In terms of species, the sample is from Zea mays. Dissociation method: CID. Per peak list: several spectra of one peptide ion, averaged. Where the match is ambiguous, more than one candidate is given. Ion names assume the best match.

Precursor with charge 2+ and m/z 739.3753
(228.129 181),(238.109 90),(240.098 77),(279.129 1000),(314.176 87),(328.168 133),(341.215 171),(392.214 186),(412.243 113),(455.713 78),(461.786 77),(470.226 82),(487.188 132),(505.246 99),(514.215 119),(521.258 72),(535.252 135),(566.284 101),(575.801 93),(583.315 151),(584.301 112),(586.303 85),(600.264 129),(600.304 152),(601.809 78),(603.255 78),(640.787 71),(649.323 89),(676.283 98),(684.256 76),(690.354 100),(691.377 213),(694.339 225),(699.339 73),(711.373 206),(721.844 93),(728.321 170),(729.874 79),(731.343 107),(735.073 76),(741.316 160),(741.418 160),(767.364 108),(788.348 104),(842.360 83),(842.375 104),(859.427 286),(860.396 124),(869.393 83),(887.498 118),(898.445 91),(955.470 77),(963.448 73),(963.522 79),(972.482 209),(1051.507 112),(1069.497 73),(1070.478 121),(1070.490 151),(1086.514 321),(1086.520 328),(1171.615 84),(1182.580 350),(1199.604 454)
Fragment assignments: y2 (279.13), y3 (392.21), y7 (767.36), b2 (228.13), b3 (341.22), b4 (412.24), b6 (583.32), b7 (711.37), b10 (972.48), b11 (1086.52), b12 (1199.60), b6-NH3 (566.28), b7-NH3 (694.34), b9-NH3 (898.45), b11-NH3 (1069.50), b12-NH3 (1182.58), a12 (1171.62)
Peptide candidates:
1) LNLAGNQFGGNLPY: 0.99
PTMs: none | Chemical formula: C67H100N18O20 | Calculated mass: 1476.7361 Da | Bond coverage: 8 of 13 | Order taken from the database: L1-N2, G5-N6, F8-G10, P13-Y14